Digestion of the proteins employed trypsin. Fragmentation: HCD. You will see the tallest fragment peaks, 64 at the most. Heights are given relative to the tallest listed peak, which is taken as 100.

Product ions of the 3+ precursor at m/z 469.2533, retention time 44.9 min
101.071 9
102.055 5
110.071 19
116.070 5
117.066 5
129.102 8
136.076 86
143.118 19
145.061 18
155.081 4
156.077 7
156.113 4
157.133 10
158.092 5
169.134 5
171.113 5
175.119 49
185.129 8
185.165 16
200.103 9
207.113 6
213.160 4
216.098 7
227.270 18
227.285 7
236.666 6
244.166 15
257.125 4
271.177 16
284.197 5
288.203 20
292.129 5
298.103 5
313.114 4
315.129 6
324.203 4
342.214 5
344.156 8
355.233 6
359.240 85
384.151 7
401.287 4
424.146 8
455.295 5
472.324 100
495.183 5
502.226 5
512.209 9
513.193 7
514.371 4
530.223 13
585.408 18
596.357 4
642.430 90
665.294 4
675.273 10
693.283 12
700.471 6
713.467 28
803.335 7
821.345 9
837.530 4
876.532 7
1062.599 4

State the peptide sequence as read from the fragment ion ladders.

Precursor m/z = 469.2533, charge = 3+, neutral mass = 1404.738 Da.

Beginning at water plus a proton (19.018), read the y ions from the C-terminus:
y1 175.119: +156.101 = R
y2 288.203: +113.084 = L/I
y3 359.240: +71.037 = A
y4 472.324: +113.084 = L/I
y5 585.408: +113.084 = L/I
y6 642.430: +57.022 = G
y7 713.467: +71.037 = A
y8 876.532: +163.065 = Y
y ion 1062.599: +186.067 = a gap, perhaps W, or A + D, or E + G
Gap from the last y ion to MH+: 343.15 = an open gap

b series, read from the N-terminus, beginning at a proton (1.007):
b2 145.061: +144.054 = a gap, perhaps G + S
b3 216.098: +71.037 = A
b4 344.156: +128.058 = Q
b ion 530.223: +186.067 = a gap, perhaps W, or A + D, or E + G
b ion 693.283: +163.060 = Y
b ion 821.345: +128.062 = a gap, perhaps Q, or A + G

Partial sequence: [144.054 Da]AQ[186.067 Da]YAGLLALR. Read L as L or I.

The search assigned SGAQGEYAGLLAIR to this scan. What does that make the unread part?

SG weighs 144.053, for the gap of 144.054.
GE weighs 186.064, for the gap of 186.067.
The peptide's calculated mass is 1404.736 Da.

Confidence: high, 99%
Matched peaks: [(175.119, "y1 +R"), (288.203, "y2 +I"), (359.240, "y3 +A"), (472.324, "y4 +L"), (236.666, "y4++"), (585.408, "y5 +L"), (642.430, "y6 +G"), (713.467, "y7 +A"), (876.532, "y8 +Y"), (1062.599, "y10 +GE"), (145.061, "b2 +SG"), (216.098, "b3 +A"), (344.156, "b4 +Q"), (530.223, "b6 +GE"), (693.283, "b7 +Y"), (821.345, "b9 +AG"), (158.092, "y1-NH3"), (271.177, "y2-NH3"), (342.214, "y3-NH3"), (455.295, "y4-NH3"), (384.151, "b5-NH3"), (512.209, "b6-H2O"), (513.193, "b6-NH3"), (675.273, "b7-H2O"), (803.335, "b9-H2O"), (117.066, "a2"), (502.226, "a6"), (665.294, "a7"), (143.118, "int GL-CO"), (157.133, "int LA-CO"), (171.113, "int GL"), (185.129, "int LA"), (200.103, "int AQ"), (257.125, "int GAQ"), (284.197, "int GLL"), (292.129, "int YAG"), (315.129, "int QGE"), (355.233, "int AGLL"), (101.071, "Imm-Q"), (102.055, "Imm-E"), (136.076, "Imm-Y")]